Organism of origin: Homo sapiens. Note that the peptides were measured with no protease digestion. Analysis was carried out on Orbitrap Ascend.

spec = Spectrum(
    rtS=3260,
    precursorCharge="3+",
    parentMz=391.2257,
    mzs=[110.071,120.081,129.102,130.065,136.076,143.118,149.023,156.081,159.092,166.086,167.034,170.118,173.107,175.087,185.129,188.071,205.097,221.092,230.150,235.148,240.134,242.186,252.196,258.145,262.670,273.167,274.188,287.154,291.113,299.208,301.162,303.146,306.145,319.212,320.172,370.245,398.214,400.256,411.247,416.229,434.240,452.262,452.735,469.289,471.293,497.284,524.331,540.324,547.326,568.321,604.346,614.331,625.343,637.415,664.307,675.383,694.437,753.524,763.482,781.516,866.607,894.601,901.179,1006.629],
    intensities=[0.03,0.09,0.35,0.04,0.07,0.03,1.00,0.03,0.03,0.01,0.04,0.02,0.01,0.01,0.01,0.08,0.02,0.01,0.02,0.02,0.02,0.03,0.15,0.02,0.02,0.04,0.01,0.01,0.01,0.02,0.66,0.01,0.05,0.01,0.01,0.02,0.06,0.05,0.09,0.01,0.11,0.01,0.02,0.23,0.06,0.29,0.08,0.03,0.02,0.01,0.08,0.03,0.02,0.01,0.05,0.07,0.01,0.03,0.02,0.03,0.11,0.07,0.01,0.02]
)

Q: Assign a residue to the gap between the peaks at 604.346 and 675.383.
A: Spacing 71.037 -> alanine (A), residue mass 71.037.

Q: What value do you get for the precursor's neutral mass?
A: 1170.655 Da, from (m/z − 1.00728) × 3.

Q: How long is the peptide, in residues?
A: A total of 11 residues.

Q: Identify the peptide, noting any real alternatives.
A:
- RSGPVAGIKTW, secure, 99%

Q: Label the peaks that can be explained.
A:
205.097 → y1
306.145 → y2
434.240 → y3
547.326 → y4
604.346 → y5
675.383 → y6
301.162 → b3
398.214 → b4
497.284 → b5
568.321 → b6
625.343 → b7
416.229 → y3-H2O
273.167 → a3
469.289 → a5
540.324 → a6
299.208 → int. GIK
370.245 → int. AGIK
400.256 → int. GIKT
159.092 → immonium W

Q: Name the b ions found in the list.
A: b3, b4, b5, b6 and b7.